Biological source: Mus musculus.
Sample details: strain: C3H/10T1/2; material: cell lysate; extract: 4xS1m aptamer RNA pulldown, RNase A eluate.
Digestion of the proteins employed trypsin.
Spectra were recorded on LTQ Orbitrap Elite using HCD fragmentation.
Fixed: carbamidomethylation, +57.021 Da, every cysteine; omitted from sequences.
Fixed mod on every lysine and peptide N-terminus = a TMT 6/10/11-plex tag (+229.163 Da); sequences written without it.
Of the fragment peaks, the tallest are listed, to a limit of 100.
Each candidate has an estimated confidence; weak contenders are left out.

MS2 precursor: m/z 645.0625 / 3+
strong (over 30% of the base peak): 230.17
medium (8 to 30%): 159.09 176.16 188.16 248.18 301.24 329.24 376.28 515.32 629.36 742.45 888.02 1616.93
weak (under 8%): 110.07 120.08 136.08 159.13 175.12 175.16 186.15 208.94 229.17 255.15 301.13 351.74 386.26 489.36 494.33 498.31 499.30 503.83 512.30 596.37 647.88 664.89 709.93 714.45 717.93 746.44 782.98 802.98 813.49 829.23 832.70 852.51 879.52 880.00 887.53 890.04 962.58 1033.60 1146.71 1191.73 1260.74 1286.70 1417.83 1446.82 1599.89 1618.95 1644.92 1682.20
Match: VWNLANCKLK
Chance of being right: 99%
Monoisotopic mass: 1932.1588 Da; Mass error: +3.6 ppm; Share of listed intensity explained: 48%; Bond coverage: 8 of 9; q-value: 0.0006; Source protein: Small ribosomal subunit protein RACK1 (Rack1, P68040); Taxon: Mus musculus
Ion assignments: 159.09 (imm(W)); 230.17 (tag ion); 301.24 (a1); 329.24 (b1); 376.28 (y1); 489.36 (y2); 503.83 (y4²⁺); 515.32 (b2); 596.37 (y6²⁺); 629.36 (b3); 709.93 (y8²⁺); 714.45 (a4); 742.45 (b4); 802.98 (y9²⁺); 813.49 (b5); 1191.73 (y6)